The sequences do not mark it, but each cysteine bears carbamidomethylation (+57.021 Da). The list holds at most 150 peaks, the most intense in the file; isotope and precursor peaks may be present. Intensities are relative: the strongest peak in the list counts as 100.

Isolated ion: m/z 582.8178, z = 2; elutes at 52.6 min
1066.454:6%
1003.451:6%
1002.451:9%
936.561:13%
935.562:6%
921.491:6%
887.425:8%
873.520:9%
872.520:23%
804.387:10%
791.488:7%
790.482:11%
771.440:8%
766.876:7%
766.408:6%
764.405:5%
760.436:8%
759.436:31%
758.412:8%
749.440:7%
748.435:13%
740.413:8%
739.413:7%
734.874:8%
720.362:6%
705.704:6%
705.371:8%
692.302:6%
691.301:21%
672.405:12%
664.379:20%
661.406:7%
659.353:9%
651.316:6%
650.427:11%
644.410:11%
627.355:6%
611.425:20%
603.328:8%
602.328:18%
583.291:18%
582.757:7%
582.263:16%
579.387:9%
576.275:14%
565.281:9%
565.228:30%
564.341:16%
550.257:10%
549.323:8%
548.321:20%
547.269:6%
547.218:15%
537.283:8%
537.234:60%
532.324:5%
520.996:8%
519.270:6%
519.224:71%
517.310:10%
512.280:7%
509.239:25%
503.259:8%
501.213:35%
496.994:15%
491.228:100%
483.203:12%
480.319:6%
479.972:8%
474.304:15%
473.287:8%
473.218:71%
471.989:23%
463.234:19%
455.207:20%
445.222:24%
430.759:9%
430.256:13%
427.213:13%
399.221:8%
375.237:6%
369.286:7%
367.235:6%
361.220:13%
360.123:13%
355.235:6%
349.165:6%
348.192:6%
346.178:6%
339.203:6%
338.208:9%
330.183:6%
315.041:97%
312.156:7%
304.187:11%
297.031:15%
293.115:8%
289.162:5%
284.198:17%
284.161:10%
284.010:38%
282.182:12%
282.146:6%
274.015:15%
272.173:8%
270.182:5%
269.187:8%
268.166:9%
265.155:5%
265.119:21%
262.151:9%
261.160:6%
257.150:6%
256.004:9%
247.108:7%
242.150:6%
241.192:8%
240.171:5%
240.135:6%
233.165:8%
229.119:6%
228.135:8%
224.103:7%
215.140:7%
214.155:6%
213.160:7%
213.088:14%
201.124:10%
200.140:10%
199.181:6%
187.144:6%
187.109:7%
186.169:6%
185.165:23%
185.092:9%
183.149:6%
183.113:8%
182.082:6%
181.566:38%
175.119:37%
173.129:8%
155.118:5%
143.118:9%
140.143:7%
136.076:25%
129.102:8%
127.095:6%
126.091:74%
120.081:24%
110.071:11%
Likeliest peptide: EYLDK[+42.0106]LVSR (confidence 0.90)
Explained intensity: 15%; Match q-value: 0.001; From protein: 1-phosphatidylinositol 3-phosphate 5-kinase FAB1 (FAB1, P34756); Protein positions: 913-921; Organism: Saccharomyces cerevisiae; Measured neutral mass: 1163.621 Da; Residues whose order the peaks leave open: E1-Y2
Identified fragments: 175.119 is y1 +R | 262.151 is y2 +S | 361.220 is y3 +V | 474.304 is y4 +L | 644.410 is y5 +K[+42.0106] | 759.436 is y6 +D | 872.520 is y7 +L | 293.115 is b2 +EY | 265.119 is a2 | 126.091 is K(ac)-NH3 immonium | 136.076 is Y immonium | 143.118 is K(ac) immonium | 127.095 is K(ac)-NH3 immonium isotope | 760.436 is y6 isotope | 873.520 is y7 isotope

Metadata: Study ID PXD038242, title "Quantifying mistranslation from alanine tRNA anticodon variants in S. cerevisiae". This one is from Saccharomyces cerevisiae. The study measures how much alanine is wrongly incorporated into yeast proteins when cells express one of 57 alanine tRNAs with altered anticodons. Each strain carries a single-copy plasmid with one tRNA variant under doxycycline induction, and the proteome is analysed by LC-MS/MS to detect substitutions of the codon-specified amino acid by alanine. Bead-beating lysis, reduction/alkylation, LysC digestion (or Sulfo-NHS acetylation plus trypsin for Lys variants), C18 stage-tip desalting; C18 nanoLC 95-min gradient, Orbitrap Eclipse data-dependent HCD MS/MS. Sample details: material: cells; medium: medium lacking leucine and uracil. The peptides result from digestion with trypsin. Fragmentation was carried out by HCD, with Orbitrap Eclipse as the instrument.